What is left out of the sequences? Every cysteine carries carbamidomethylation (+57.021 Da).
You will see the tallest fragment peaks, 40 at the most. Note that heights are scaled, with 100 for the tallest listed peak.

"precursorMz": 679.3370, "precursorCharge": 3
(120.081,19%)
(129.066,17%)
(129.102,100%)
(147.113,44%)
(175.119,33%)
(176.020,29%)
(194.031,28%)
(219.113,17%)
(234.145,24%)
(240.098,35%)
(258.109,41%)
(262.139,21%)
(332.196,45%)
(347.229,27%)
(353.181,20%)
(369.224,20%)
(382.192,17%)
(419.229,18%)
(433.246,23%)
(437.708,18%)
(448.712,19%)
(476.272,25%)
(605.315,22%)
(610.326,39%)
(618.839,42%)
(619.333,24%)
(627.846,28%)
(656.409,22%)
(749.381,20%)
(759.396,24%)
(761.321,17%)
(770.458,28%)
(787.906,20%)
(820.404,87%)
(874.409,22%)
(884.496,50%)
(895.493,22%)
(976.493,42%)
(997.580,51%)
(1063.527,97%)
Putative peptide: ISKECQQVSGVSQETIDK
Probability: 0.90
PTMs: only the fixed ones; Precursor mass error: -0.0 ppm; Matched intensity: 37%
Assigned peaks: 129.10 [y1-H2O]; 147.11 [y1]; 262.14 [y2]; 437.71 [b7^2+]; 476.27 [y4]; 605.32 [y5]; 820.40 [y7]; 874.41 [b7]; 976.49 [y9]; 1063.53 [y10]

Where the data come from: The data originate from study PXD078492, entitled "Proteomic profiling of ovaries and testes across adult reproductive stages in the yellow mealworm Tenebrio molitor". Source species: Tenebrio molitor. The study profiles the proteomes of adult yellow mealworm gonads to follow reproductive ageing. Ovaries and testes were taken from one eclosion cohort at 1, 20 and 50 days after eclosion: newly emerged adults, peak oviposition and post-peak. The sample: material: ovary; time: 1 days post-eclosion. Proteins were digested with trypsin. Fragmentation by HCD; spectra measured on Q Exactive HF.